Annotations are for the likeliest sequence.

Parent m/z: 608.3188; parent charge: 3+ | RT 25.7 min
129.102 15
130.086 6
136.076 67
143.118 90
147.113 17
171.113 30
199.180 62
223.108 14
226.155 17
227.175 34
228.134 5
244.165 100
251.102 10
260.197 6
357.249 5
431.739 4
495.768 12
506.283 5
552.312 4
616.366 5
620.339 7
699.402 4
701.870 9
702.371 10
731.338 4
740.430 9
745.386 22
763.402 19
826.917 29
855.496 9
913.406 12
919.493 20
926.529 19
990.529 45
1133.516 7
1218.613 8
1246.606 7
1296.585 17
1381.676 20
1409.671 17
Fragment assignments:
* 147.113 = y1 +K
* 244.165 = y2 +P
* 357.249 = y3 +I
* 740.430 = y7
* 506.283 = y9++ +RD
* 620.339 = y11++ +LD
* 701.870 = y12++ +Y
* 745.386 = y13++ +S
* 826.917 = y14++ +Y
* 171.113 = b2 +AV
* 129.102 = y1-H2O
* 130.086 = y1-NH3
* 226.155 = y2-H2O
* 143.118 = a2
* 223.108 = internal YS-CO
* 228.134 = internal NI
* 251.102 = internal YS
* 136.076 = immonium Y
* 702.371 = y12++ isotope
Assignment: AVYSYLDRDPTANIPK - 0.99
Chemical formula: C82H127N21O26 | Calculated monoisotopic mass: 1821.9261 Da | Bonds covered: 9 of 15 | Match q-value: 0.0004 | Observed mass: 1821.935 Da | Order not fixed by the main ion series: A1-V2, L6-D7, R8-D9, P10-N13
Another precursor seems to contribute: LLAGVM(ox)EQVIK [z=2] - b2 227.175, y2 260.197, y5 616.366, y6 763.402, y8 919.493, y9 990.529

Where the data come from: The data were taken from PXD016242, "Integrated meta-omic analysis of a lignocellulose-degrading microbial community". Conditions of this sample: organism: SEM1b microbial consortium (Ruminiclostridium thermocellum, Coprothermobacter proteolyticus, Methanothermobacter thermautotrophicus and others); material: cells from culture; medium: spruce cellulose medium; time: 38 h. For digestion, trypsin was used. Spectra from Q Exactive, fragmentation method HCD.